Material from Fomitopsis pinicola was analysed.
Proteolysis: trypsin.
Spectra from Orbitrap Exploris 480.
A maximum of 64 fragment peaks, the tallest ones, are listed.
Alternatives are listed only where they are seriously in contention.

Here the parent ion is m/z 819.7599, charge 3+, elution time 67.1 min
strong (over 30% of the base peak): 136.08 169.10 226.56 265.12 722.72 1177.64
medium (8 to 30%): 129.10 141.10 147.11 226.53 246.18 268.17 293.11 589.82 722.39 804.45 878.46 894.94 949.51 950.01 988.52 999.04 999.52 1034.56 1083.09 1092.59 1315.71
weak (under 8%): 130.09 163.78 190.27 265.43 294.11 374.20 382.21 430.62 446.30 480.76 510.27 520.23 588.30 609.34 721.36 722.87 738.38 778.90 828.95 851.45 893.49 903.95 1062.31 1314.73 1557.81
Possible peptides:
#1 YEPAVNQVELHPYLTQESLVK (confident, 99%)
Modified residues: none
Formula: C112H173N27O35
Calculated monoisotopic mass: 2456.2587 Da
Precursor mass error: -0.4 ppm
Intensity explained: 53%
Cleavages seen: 9 of 20
Source protein: NADP-dependent oxidoreductase domain-containing protein (FOMPIDRAFT_1023202, S8FJB3)
Location: 184-204
Precursor neutral mass: 2456.258 Da
Ions assigned: 129.10 is y1-H2O | 130.09 is y1-NH3 | 136.08 is immonium Y | 147.11 is y1 | 246.18 is y2 | 265.12 is a2 | 268.17 is PAV internal | 293.11 is b2 | 382.21 is PAVN internal | 446.30 is y4 | 510.27 is PAVNQ internal | 609.34 is PAVNQV internal | 722.39 is y19³⁺ | 722.72 is y19³⁺+i | 804.45 is y7 | 949.51 is y16²⁺ | 950.01 is y16²⁺+i | 999.04 is y17²⁺ | 1034.56 is y18²⁺ | 1083.09 is y19²⁺ | 1177.64 is y10